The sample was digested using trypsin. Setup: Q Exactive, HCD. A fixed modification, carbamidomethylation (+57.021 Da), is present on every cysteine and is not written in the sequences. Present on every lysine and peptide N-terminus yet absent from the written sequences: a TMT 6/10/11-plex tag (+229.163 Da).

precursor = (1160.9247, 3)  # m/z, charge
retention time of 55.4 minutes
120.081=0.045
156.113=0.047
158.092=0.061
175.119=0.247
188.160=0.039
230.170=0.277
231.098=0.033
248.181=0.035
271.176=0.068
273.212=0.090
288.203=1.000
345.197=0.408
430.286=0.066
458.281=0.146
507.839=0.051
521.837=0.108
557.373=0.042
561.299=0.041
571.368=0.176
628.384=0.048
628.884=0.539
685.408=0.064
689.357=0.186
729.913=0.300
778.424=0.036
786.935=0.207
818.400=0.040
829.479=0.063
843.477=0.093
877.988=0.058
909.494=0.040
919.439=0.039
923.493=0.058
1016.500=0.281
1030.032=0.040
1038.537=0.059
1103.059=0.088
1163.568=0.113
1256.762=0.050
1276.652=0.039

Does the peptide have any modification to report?
No modification to report.

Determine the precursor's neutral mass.
3479.752 Da, found by subtracting 1.00728 from the m/z and multiplying the difference by 3.

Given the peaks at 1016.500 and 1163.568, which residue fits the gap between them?
Gap 147.068: phenylalanine (F), residue mass 147.068.

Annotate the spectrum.
imm. F 120.081 | y1-NH3 158.092 | y1 175.119 | cleaved tag 230.170 | int(TE) 231.098 | y2-NH3 271.176 | y2 288.203 | b1 345.197 | a2 430.286 | b2 458.281 | b5++ 521.837 | y5 561.299 | b3 571.368 | b7++ 628.884 | b4 685.408 | y7 689.357 | b9++ 729.913 | b10-NH3++ 778.424 | b10++ 786.935 | y8 818.400 | b11++ 843.477 | y9 919.439 | b12++ 923.493 | y10 1016.500 | b14-NH3++ 1030.032 | b14++ 1038.537 | b15++ 1103.059 | y11 1163.568 | b7 1256.762 | y12 1276.652

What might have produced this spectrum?
DLLNKVDSDNLCTEEIFPTEGAGTDLR (0.99)